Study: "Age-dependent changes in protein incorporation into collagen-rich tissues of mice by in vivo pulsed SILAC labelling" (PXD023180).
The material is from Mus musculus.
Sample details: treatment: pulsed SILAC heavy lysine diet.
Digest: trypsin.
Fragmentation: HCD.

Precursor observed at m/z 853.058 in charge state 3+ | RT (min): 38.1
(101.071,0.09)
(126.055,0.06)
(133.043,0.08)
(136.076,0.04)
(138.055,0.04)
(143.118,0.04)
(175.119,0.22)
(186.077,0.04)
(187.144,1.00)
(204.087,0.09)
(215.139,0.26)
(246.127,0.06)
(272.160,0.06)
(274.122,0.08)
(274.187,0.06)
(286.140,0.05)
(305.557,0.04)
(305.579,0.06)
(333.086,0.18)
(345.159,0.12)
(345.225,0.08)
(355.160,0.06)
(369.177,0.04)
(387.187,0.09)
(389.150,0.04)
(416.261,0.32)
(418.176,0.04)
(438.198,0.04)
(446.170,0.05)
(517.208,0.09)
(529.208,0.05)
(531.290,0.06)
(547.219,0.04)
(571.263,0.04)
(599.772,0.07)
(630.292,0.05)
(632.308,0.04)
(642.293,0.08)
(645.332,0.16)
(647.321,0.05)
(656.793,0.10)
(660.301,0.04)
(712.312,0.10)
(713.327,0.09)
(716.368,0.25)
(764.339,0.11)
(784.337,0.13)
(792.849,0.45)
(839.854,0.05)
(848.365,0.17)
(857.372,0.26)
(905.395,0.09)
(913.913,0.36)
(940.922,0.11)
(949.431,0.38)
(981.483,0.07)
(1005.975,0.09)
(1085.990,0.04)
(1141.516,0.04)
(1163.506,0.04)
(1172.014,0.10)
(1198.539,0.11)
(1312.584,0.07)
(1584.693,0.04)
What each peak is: 175.119 = y1, 274.187 = y2, 345.225 = y3, 416.261 = y4, 531.290 = y5, 645.332 = y6, 716.368 = y7, 981.483 = y9, 1141.516 = y10, 571.263 = y10^2, 1198.539 = y11, 599.772 = y11^2, 1312.584 = y12, 656.793 = y12^2, 764.339 = y14^2, 1584.693 = y15, 792.849 = y15^2, 857.372 = y16^2, 913.913 = y17^2, 949.431 = y18^2, 1005.975 = y19^2, 1085.990 = y20^2, 1172.014 = y22^2, 215.139 = b2, 272.160 = b3, 387.187 = b4, 547.219 = b5, 660.301 = b6, 712.312 = y13-NH3^2, 784.337 = y15-NH3^2, 848.365 = y16-H2O^2, 905.395 = y17-NH3^2, 940.922 = y18-NH3^2, 1163.506 = y22-NH3^2, 369.177 = b4-H2O, 529.208 = b5-H2O, 642.293 = b6-H2O, 713.327 = b7-H2O, 187.144 = a2, 632.308 = a6, 246.127 = internal C(cam)L-CO, 274.122 = internal C(cam)L, 286.140 = internal LGD, 333.086 = internal GDC(cam), 345.159 = internal C(cam)LA, 389.150 = internal DC(cam)L, 446.170 = internal LGDC(cam), 101.071 = immonium Q, 133.043 = immonium C(cam)
Putative peptide: TLGDC(cam)LALEGSQNGC(cam)QHANDAAVR
Probability correct: 0.99
PTMs: carbamidomethylation on C5 and carbamidomethylation on C15; Explained intensity: 89%; Backbone bonds with an ion: 20 of 23; Protein: Lysyl oxidase homolog 4 (Loxl4, Q924C6); Protein's organism: Mus musculus; Residues whose order the peaks leave open: T1-L2, S11-Q12, Q16-H17